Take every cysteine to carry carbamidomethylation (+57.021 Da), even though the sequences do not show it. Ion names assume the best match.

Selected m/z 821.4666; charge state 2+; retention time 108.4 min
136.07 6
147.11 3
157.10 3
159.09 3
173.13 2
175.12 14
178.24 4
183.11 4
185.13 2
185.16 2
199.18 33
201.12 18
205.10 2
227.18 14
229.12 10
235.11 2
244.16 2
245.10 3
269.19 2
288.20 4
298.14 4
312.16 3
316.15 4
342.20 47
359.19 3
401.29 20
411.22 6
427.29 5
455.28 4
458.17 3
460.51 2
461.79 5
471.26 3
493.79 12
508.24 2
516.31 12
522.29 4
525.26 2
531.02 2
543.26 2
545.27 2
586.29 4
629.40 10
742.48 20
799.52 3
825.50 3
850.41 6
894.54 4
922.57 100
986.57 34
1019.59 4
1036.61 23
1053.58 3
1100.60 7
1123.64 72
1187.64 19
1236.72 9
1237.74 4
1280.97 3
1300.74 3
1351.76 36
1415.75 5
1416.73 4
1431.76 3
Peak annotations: 175.12 (y1+), 288.20 (y2+), 401.29 (y3+), 516.31 (y4+), 629.40 (y5+), 742.48 (y6+), 986.57 (y8+), 493.79 (y8++), 1100.60 (y9+), 1187.64 (y10+), 1415.75 (y12+), 227.18 (b2+), 342.20 (b3+), 455.28 (b4+), 922.57 (y8-CH4SO+), 461.79 (y8-CH4SO++), 1123.64 (y10-CH4SO+), 1236.72 (y11-CH4SO+), 1351.76 (y12-CH4SO+), 199.18 (a2+), 427.29 (a4+), 298.14 (int. DIS-H2O), 316.15 (int. DIS), 471.26 (int. PM[Oxidation]LI), 586.29 (int. PM[Oxidation]LID)
Top candidate: LIDISNPM[Oxidation]LIDLIR
P(correct): 99%
PTMs: oxidation on M8
Bond coverage: 11 of 13
Residues the ladder does not order: P7-M8

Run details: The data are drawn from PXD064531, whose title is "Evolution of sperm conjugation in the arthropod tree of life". The sample: organism: Cuerna striata; material: spermatostyles (pooled from several males); extract: SDS-PAGE gel slice, in-gel tryptic digest; fraction: gel slice 2. Protein cleavage by trypsin. Analysis was carried out on Orbitrap Fusion Lumos.